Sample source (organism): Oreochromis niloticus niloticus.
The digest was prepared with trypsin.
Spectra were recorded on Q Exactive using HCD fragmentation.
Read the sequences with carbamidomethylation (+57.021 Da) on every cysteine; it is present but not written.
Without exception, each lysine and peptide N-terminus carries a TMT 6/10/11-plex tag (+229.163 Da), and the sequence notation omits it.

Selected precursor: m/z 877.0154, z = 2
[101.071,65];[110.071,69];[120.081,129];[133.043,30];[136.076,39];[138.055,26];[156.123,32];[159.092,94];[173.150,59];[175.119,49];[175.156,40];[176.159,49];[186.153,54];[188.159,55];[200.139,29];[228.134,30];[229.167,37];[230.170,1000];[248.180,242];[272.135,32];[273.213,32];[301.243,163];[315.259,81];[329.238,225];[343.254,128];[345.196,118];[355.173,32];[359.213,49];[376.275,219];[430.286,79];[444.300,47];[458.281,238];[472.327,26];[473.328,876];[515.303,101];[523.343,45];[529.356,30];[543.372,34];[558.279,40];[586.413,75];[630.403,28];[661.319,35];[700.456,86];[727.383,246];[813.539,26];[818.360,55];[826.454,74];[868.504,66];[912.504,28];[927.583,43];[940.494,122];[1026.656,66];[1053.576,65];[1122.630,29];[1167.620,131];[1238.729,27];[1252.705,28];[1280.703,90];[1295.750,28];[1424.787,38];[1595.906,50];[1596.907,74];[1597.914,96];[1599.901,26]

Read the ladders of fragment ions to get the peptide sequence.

Charge 2+ and m/z 877.0154 put the neutral mass of the precursor at 1752.016 Da.

The y ions, taken from the C-terminus, build up from water plus a proton (19.018):
y1 376.275: +357.257 = K(+229.16)
y2 473.328: +97.053 = P
y3 586.413: +113.085 = L/I
y4 700.456: +114.043 = N
y5 813.539: +113.083 = L/I
y6 927.583: +114.044 = N
y7 1026.656: +99.073 = V
y9 1238.729: +212.073 = a gap, perhaps D + P
y10 1295.750: +57.021 = G
y11 1424.787: +129.037 = E
Beyond the last y ion, up to the whole peptide (MH+): 328.24 = V with the terminal +229.16

b-ion ladder, read starting at the N-terminus, from a single proton (1.007):
b1 329.238: +328.231 = V with the terminal +229.16
b2 458.281: +129.043 = E
b3 515.303: +57.022 = G
b5 727.383: +212.080 = a gap, perhaps D + P
b6 826.454: +99.071 = V
b7 940.494: +114.040 = N
b8 1053.576: +113.082 = L/I
b9 1167.620: +114.044 = N
b10 1280.703: +113.083 = L/I
From the last b ion up to MH+ less water: 454.31 = a gap, perhaps K(+229.16) + P

From these steps alone: VEG<212.080>VNLNLPK. Read L as L or I.

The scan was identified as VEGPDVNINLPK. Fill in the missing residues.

The gap of 212.080 is PD, calculated 212.080.
Its calculated mass is 1752.019 Da, and the precursor gives 1752.016.

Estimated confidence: high, 99%
Assigned peaks: 376.275 -> y1+, 473.328 -> y2+, 586.413 -> y3+, 700.456 -> y4+, 813.539 -> y5+, 927.583 -> y6+, 1026.656 -> y7+, 1238.729 -> y9+, 1295.750 -> y10+, 1424.787 -> y11+, 329.238 -> b1+, 458.281 -> b2+, 515.303 -> b3+, 727.383 -> b5+, 826.454 -> b6+, 940.494 -> b7+, 1053.576 -> b8+, 1167.620 -> b9+, 1280.703 -> b10+, 301.243 -> a1+, 430.286 -> a2+, 912.504 -> a7+, 1252.705 -> a10+, 868.504 -> precursor-NH3++, 200.139 -> int NI-CO, 228.134 -> int NI, 230.170 -> tag ion